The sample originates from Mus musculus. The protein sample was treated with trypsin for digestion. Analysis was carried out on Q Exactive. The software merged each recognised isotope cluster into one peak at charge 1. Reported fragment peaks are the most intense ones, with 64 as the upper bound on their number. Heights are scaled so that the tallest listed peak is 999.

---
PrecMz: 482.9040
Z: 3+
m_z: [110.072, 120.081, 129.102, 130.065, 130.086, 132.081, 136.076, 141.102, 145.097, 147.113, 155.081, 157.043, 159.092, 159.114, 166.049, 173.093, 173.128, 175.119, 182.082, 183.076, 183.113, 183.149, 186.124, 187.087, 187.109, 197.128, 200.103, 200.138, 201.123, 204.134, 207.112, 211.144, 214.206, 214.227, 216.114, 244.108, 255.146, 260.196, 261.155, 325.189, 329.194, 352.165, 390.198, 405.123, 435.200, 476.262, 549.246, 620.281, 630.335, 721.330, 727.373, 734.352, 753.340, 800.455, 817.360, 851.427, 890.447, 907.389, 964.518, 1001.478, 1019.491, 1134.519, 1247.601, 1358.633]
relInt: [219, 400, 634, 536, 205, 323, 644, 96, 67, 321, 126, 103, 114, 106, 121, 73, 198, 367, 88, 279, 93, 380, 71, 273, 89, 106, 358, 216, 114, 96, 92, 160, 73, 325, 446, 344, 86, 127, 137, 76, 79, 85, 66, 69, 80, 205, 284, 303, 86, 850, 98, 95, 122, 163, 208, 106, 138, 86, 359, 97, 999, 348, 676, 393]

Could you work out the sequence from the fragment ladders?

Converting the precursor at m/z 482.9040 (3+) to neutral mass gives 1445.690 Da.

y series (read from the C-terminus; start 19.018, water plus a proton):
y1 175.119: +156.101 = R
y3 329.194: +154.075 = possibly G + P (order not shown)
y4 476.262: +147.068 = F
y6 734.352: +258.090 = a mass that would fit E + E
y7 890.447: +156.095 = R
y8 1019.491: +129.044 = E
y9 1134.519: +115.028 = D
y10 1247.601: +113.082 = L/I
Subtract the last y ion from the whole peptide (MH+): 199.10 = possibly A + Q (order not shown)

These steps get as far as (199.10 Da)LDER(258.090 Da)F(154.075 Da)R, leaving the gaps open. L stands for leucine or isoleucine, which have the same mass.

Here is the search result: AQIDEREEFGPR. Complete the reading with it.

199.10 Da is AQ, whose residues add up to 199.096.
258.090 Da is EE, whose residues add up to 258.085.
154.075 Da is GP, whose residues add up to 154.074.
Peptide mass: 1445.690 Da (calculated).

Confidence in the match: 99%
Identified fragments: 175.12 (y1); 329.19 (y3); 476.26 (y4); 734.35 (y6); 890.45 (y7); 1019.49 (y8); 1134.52 (y9); 1247.60 (y10); 200.10 (b2); 255.15 (y2-NH3); 1001.48 (y8-H2O); 1358.63 (y11-NH3); 183.08 (b2-NH3); 120.08 (immonium F)